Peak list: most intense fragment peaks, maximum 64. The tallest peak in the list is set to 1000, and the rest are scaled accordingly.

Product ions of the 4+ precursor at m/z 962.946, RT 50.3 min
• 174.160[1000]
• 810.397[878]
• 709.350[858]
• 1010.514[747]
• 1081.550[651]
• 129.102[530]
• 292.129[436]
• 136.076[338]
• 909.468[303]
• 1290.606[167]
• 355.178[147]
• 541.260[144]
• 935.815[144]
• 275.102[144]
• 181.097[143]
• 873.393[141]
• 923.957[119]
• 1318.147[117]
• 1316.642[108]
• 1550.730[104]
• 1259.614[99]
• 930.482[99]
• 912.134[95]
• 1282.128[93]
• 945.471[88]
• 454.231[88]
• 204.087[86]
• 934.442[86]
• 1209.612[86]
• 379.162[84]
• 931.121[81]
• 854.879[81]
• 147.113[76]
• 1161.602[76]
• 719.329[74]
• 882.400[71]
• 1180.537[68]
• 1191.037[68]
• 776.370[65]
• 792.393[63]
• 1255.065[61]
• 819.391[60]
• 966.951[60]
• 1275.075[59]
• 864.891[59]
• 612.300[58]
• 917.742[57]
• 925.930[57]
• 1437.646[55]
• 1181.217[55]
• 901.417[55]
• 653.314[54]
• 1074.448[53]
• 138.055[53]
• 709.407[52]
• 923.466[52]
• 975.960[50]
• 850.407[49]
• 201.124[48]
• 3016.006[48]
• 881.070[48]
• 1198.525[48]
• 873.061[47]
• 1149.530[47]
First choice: YQSYSGVSRYVM(ox)ISQTTTNDNNNQATVTPASGSYK
Assignment confidence: 99%
Mods: oxidation on M12; Formula: C162H250N46O61S; Theoretical neutral mass: 3847.7595 Da; Bond coverage: 17 of 34; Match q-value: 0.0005; Measured neutral mass: 3847.755 Da; Order taken from the database: Y1-Q2, Y4-V11, Q15-D20, G32-Y34
Peak identities: y1 = 147.113 | y4 = 454.231 | y5 = 541.260 | y6 = 612.300 | y7 = 709.350 | y7²⁺ = 355.178 | y8 = 810.397 | y9 = 909.468 | y10 = 1010.514 | y11 = 1081.550 | y12 = 1209.612 | y15²⁺ = 776.370 | b2 = 292.129 | b3 = 379.162 | b11 = 1290.606 | b12 = 1437.646 | b12²⁺ = 719.329 | b13 = 1550.730 | b14²⁺ = 819.391 | b20²⁺ = 1149.530 | y1-H2O = 129.102 | y8-H2O = 792.393 | y17-NH3²⁺ = 882.400 | b2-NH3 = 275.102 | b17-NH3²⁺ = 975.960 | b22-NH3²⁺ = 1255.065 | IS internal = 201.124 | Imm-Y = 136.076

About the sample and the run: Proteins carried in extracellular vesicles of the probiotic Lactiplantibacillus plantarum PCM 2675 were identified by shotgun proteomics. Vesicles were isolated from cells grown on MRS agar, and two biological replicates were analysed; there is no comparison group in this dataset. Experimental condition: organism: Lactiplantibacillus plantarum; strain: PCM 2675; material: extracellular vesicles; medium: MRS agar. Proteins were cut into peptides with trypsin. These spectra were measured on Q Exactive HF.